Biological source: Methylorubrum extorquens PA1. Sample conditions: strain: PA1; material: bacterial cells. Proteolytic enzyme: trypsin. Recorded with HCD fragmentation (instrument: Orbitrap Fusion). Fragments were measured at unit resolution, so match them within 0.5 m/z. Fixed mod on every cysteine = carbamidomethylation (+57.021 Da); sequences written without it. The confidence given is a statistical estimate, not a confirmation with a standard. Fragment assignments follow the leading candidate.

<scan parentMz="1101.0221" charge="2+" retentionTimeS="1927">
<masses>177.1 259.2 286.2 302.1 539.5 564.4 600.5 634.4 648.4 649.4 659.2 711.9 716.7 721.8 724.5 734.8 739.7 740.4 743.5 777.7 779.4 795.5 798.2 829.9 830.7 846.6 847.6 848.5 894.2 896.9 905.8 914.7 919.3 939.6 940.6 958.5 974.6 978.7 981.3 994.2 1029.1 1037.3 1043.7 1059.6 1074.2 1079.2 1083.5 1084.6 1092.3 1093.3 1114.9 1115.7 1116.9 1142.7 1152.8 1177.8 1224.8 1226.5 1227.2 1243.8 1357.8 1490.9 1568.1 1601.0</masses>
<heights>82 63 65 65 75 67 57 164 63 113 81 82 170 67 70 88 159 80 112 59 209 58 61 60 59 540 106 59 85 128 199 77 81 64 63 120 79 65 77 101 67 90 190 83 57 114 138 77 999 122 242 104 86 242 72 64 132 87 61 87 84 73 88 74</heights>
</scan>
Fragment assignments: {"b3": 286.2, "y5": 634.4, "b7": 716.7, "y13^2+": 743.5, "y7": 846.6, "y7 isotope": 847.6, "y16^2+": 894.2, "b9": 958.5, "y8": 974.6, "y18^2+": 994.2, "b10": 1059.6, "precursor-18^2+": 1092.3, "y10": 1142.7, "y11": 1243.8, "y12": 1357.8, "b15": 1568.1, "y14": 1601.0}
Peptide: TIAESVDQNTPAKPDTERND, very strong
Modified residues: none
Molecular formula: C89H145N27O38
Calculated mass: 2200.0244 Da
Cleavages seen: 11 of 19
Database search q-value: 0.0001
Protein match: chorismate mutase (BK022_20690, A0A1S1P272)
Location: 96-115
Taxon: Methylorubrum extorquens